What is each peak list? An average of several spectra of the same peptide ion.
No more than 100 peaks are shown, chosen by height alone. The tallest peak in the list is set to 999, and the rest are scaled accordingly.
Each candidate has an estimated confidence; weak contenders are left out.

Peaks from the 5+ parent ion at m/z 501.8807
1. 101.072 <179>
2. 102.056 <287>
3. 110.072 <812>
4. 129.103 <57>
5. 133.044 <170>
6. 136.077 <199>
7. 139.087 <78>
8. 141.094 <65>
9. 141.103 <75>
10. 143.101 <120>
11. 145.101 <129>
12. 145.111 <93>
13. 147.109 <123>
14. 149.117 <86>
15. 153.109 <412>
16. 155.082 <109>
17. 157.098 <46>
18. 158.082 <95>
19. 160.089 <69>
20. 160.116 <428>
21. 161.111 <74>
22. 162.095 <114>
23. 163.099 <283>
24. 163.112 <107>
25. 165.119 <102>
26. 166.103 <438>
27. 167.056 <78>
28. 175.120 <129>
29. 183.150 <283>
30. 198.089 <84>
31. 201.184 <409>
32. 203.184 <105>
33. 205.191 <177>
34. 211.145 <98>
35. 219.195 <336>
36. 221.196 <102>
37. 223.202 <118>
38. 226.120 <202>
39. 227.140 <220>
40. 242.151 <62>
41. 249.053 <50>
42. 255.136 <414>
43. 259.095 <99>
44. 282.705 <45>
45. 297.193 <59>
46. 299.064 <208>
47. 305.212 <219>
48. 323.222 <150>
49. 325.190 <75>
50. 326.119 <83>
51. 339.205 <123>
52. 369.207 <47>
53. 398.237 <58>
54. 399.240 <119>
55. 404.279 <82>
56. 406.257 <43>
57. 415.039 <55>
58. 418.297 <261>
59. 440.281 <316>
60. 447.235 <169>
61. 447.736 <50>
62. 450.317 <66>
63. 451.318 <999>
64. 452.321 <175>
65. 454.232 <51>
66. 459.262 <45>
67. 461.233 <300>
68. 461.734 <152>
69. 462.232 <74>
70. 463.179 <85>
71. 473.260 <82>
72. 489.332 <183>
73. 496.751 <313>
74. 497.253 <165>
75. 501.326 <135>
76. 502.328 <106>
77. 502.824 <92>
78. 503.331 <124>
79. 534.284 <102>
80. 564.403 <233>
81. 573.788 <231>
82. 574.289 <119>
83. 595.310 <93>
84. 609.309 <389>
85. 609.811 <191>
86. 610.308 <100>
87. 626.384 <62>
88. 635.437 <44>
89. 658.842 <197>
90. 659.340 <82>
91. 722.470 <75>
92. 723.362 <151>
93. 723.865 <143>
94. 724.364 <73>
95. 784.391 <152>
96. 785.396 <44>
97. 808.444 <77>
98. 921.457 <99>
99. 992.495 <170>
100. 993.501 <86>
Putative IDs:
* (itraq8)-TFC(cam)AHAPGAVEPLQSAIK(itraq8): high
Elemental formula: C98[13C]14H181N29[15N]2O31S
Monoisotopic mass: 2504.3671 Da
Explained intensity: 44%
From protein: NADH-quinone oxidoreductase subunit F (nuoF, P31979)
Taxon: Escherichia coli
Order taken from the database: F2-A4, P7-G8, P12-Q14
Identified fragments:
451.318: y_1
564.403: y_2
282.705: y_2^2
635.437: y_3
722.470: y_4
406.257: b_1
784.391: b_4
921.457: b_5
461.233: b_5^2
992.495: b_6
496.751: b_6^2
573.788: b_8^2
609.309: b_9^2
658.842: b_10^2
723.362: b_11^2
226.120: internal-APG
325.190: internal-PGAV
339.205: internal-PLQ
454.232: internal-PGAVE
101.072: imm. Q
102.056: imm. E
110.072: imm. H
133.044: imm. C(cam)
305.212: intact tag
452.321: y_1 iso1
461.734: b_5^2 iso1
462.232: b_5^2 iso2
497.253: b_6^2 iso1
574.289: b_8^2 iso1
609.811: b_9^2 iso1
610.308: b_9^2 iso2
659.340: b_10^2 iso1
723.865: b_11^2 iso1
724.364: b_11^2 iso2
785.396: b_4 iso1
993.501: b_6 iso1

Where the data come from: This sample is of Escherichia coli origin. Fragmentation was carried out by HCD.